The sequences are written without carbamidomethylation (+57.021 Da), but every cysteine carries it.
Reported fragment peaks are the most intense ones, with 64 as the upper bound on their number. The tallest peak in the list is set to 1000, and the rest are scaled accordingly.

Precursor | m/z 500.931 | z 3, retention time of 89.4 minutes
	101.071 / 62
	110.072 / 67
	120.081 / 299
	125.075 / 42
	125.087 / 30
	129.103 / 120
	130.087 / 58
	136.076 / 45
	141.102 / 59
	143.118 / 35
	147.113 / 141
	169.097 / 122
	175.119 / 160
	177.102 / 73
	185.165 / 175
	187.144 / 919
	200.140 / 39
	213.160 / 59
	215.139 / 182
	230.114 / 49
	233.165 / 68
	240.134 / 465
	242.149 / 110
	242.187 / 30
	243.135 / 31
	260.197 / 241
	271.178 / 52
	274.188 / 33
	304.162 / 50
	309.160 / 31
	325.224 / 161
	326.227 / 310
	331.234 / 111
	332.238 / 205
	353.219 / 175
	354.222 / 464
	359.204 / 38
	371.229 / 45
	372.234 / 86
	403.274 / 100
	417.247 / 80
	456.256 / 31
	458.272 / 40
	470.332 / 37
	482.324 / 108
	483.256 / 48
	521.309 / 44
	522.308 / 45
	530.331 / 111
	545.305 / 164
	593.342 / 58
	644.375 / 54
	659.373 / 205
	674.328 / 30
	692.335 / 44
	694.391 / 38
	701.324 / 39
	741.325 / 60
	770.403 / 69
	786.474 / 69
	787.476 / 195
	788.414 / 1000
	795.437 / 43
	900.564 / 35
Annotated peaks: y_1 +R at 175.119, y_3 +SP at 359.204, y_4 +V at 458.272, y_5 +S at 545.305, y_6 +V at 644.375, b_7-H2O at 692.335, Imm-H at 110.072, Imm-F at 120.081
Matches:
1. GHLAETTFVSVSPR, 90%
Monoisotopic mass: 1499.7732 Da | Bonds covered: 5 of 13 | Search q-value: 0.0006 | From protein: Selenocysteine lyase (SCLY, A0A8V1A7S2) | Residues: 162-175 | Protein's organism: Gallus gallus | Order not shown by the fragments: G1-F8, S12-P13

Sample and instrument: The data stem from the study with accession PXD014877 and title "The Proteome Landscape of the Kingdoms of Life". The sample: organism: Gallus gallus; fraction: high-pH fraction 7. The peptides come from proteins digested with trypsin. Peptides were fragmented with HCD and the spectra were recorded on Q Exactive.